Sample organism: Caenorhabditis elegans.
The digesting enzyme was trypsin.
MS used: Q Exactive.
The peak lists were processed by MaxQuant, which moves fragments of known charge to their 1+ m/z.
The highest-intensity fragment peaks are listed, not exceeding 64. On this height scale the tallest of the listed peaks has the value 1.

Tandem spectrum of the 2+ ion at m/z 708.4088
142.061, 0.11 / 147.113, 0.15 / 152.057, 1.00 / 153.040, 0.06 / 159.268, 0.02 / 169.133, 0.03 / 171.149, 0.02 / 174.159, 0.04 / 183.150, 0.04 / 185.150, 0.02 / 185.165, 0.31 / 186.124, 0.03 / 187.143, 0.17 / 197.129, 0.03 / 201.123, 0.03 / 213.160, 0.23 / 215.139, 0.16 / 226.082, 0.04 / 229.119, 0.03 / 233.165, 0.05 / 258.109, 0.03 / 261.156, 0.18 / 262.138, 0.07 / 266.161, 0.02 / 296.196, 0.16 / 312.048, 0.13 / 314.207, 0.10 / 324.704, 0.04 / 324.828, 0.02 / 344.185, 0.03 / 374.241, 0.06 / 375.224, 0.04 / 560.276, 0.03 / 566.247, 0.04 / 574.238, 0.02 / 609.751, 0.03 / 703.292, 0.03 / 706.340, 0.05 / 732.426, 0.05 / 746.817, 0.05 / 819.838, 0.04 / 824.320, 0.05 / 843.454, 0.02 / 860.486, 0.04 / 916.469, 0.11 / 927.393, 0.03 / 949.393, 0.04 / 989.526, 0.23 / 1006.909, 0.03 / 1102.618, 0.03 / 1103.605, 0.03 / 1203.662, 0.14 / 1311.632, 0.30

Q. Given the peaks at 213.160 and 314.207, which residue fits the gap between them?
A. gap=101.047; residue=threonine (T); residue mass=101.048

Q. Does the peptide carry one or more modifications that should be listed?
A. The answer is no.

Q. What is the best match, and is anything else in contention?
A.
1) VLTIEQSSALINK	confident, 99%

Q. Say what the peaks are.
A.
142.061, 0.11 none / 147.113, 0.15 y1 / 152.057, 1.00 none / 153.040, 0.06 none / 159.268, 0.02 none / 169.133, 0.03 none / 171.149, 0.02 none / 174.159, 0.04 none / 183.150, 0.04 none / 185.150, 0.02 none / 185.165, 0.31 a2 / 186.124, 0.03 none / 187.143, 0.17 none / 197.129, 0.03 none / 201.123, 0.03 none / 213.160, 0.23 b2 / 215.139, 0.16 none / 226.082, 0.04 none / 229.119, 0.03 none / 233.165, 0.05 none / 258.109, 0.03 none / 261.156, 0.18 y2 / 262.138, 0.07 none / 266.161, 0.02 none / 296.196, 0.16 b3-H2O / 312.048, 0.13 none / 314.207, 0.10 b3 / 324.704, 0.04 none / 324.828, 0.02 none / 344.185, 0.03 internal TIE / 374.241, 0.06 y3 / 375.224, 0.04 none / 560.276, 0.03 none / 566.247, 0.04 none / 574.238, 0.02 none / 609.751, 0.03 none / 703.292, 0.03 none / 706.340, 0.05 none / 732.426, 0.05 y7 / 746.817, 0.05 none / 819.838, 0.04 none / 824.320, 0.05 none / 843.454, 0.02 y8-NH3 / 860.486, 0.04 y8 / 916.469, 0.11 none / 927.393, 0.03 none / 949.393, 0.04 none / 989.526, 0.23 y9 / 1006.909, 0.03 none / 1102.618, 0.03 y10 / 1103.605, 0.03 none / 1203.662, 0.14 y11 / 1311.632, 0.30 none

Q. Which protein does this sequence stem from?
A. ATP-dependent RNA helicase A (rha-1, Q22307), residues 1026 to 1038.

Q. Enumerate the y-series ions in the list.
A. y1, y2, y3, y7, y8, y9, y10 and y11.

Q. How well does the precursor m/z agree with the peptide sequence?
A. Compared with the calculated m/z (708.4088), the error amounts to -0.1 ppm.

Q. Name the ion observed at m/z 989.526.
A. The peak at m/z 989.526 is y9: the last 9 residues (EQSSALINK), charge 1+.